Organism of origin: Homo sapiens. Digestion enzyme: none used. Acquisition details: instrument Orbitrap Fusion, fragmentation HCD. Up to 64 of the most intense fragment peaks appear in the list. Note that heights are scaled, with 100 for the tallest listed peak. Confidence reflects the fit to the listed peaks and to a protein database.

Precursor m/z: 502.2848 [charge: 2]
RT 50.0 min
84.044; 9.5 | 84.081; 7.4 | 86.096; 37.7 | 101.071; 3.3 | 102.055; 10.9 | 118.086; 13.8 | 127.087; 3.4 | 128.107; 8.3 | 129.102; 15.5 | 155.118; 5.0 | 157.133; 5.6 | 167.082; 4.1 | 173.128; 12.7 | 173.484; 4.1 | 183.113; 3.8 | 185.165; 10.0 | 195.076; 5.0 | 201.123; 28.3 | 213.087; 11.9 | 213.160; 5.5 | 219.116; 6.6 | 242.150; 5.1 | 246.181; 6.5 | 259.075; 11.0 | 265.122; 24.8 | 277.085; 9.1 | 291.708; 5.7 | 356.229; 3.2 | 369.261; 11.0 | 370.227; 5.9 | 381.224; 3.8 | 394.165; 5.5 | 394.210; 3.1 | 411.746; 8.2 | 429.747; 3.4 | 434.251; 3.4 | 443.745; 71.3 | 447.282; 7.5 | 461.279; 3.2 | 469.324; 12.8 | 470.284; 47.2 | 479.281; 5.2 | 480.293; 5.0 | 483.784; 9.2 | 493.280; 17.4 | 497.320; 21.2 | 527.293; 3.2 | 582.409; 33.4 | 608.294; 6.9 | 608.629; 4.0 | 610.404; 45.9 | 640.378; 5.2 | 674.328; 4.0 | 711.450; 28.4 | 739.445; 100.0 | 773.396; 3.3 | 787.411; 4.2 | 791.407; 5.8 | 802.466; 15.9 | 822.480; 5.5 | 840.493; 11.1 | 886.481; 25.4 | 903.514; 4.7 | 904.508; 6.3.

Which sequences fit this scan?
VLRGALEM[Oxidation]V
Match confidence: 0.99
Other contenders: none

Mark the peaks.
- 84.044: imm. E-H2O
- 86.096: imm. L/I
- 102.055: imm. E
- 118.086: y_1
- 185.165: a_2
- 201.123: y_2-CH4SO
- 213.160: b_2
- 242.150: int GAL
- 259.075: int EM[Oxidation]-H2O
- 265.122: y_2
- 277.085: int EM[Oxidation]
- 369.261: b_3
- 370.227: b_7++
- 394.165: y_3
- 443.745: b_8++
- 469.324: a_5
- 470.284: p-CH4SO++
- 480.293: b_5-NH3
- 493.280: p-H2O++
- 497.320: b_5
- 582.409: a_6
- 610.404: b_6
- 711.450: a_7
- 739.445: b_7
- 773.396: y_7-H2O
- 791.407: y_7
- 822.480: b_8-CH4SO
- 840.493: y_8-CH4SO
- 886.481: b_8

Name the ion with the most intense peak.
m/z 739.445 is assigned as b_7, that is, the first 7 residues (VLRGALE), charge 1+.